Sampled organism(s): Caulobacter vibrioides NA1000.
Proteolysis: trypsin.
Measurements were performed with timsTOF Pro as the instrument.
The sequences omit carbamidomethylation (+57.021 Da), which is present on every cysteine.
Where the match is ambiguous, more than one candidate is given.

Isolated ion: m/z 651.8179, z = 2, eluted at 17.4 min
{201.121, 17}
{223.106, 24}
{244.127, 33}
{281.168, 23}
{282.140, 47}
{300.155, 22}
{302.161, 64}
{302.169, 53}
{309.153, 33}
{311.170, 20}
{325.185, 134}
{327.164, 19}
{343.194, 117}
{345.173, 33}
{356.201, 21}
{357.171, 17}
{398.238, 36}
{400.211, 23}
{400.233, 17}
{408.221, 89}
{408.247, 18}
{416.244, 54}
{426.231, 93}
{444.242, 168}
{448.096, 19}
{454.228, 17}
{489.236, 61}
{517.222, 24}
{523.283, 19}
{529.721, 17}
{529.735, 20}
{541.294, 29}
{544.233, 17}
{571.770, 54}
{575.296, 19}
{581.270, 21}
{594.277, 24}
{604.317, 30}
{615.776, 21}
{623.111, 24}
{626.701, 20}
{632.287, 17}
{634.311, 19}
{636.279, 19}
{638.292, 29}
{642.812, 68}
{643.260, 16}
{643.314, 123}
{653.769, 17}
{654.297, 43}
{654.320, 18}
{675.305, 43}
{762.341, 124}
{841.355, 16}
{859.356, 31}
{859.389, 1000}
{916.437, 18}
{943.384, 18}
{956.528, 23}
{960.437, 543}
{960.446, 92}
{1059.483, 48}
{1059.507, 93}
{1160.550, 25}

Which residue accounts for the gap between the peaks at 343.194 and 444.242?
The residue matching the gap of 101.048 is threonine (T), residue mass 101.048.

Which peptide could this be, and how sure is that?
AATVTPSADAADGR (almost certain)

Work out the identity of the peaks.
201.121 is int TV | 244.127 is b3 | 302.169 is int TVT | 325.185 is b4-H2O | 343.194 is b4 | 426.231 is b5-H2O | 444.242 is b5 | 489.236 is y5 | 523.283 is b6-H2O | 541.294 is b6 | 571.770 is y12-H2O^2+ | 642.812 is precursor-H2O^2+ | 643.314 is precursor-NH3^2+ | 675.305 is y7 | 762.341 is y8 | 859.389 is y9 | 960.437 is y10 | 1059.507 is y11 | 1160.550 is y12

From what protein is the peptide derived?
N-succinylarginine dihydrolase 2 (astB2, Q9A7W1), residues 112 to 125.

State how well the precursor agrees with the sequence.
Theory gives m/z 651.8179; the error is then +0.1 ppm.

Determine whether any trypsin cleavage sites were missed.
No missed sites.